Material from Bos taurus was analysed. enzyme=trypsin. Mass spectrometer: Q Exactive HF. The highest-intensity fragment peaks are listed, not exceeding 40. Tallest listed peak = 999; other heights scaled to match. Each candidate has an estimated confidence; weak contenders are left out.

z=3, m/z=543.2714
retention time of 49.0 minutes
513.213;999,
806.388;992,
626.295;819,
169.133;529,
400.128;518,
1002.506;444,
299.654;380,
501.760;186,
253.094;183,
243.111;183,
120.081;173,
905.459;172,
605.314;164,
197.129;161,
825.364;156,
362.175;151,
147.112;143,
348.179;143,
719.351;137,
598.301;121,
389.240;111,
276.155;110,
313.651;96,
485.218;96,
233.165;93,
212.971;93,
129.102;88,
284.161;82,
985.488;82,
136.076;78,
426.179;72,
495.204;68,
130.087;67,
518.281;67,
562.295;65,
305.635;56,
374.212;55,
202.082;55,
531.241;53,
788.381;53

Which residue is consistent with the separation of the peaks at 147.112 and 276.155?
Observed 129.043, residue mass 129.043, matched to glutamate (E).

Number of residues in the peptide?
Its length is 14 residues.

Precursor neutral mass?
1626.792 Da, which is the difference m/z − 1.00728 multiplied by 3.

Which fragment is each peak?
147.112: y1 +K; 276.155: y2 +E; 389.240: y3 +L; 518.281: y4 +E; 605.314: y5 +S; 719.351: y6 +N; 806.388: y7 +S; 905.459: y8 +V; 1002.506: y9 +P; 501.760: y9^2; 253.094: b2 +DH; 400.128: b3 +M[+15.9949]; 513.213: b4 +L; 626.295: b5 +I; 313.651: b5^2; 362.175: b6^2 +P; 129.102: y1-H2O; 130.087: y1-NH3; 788.381: y7-H2O; 985.488: y9-NH3; 495.204: b4-H2O; 562.295: b5-CH4SO; 485.218: a4; 598.301: a5; 169.133: internal PV-CO; 197.129: internal PV; 202.082: internal SN; 284.161: internal PVS; 374.212: internal M[+15.9949]LI

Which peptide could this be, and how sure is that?
DHM[+15.9949]LIPVSNSELEK
Probability: 99%
Lower-ranked matches: none close

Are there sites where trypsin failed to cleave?
Zero missed sites.

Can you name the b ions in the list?
b2, b3, b4, b5 and b6.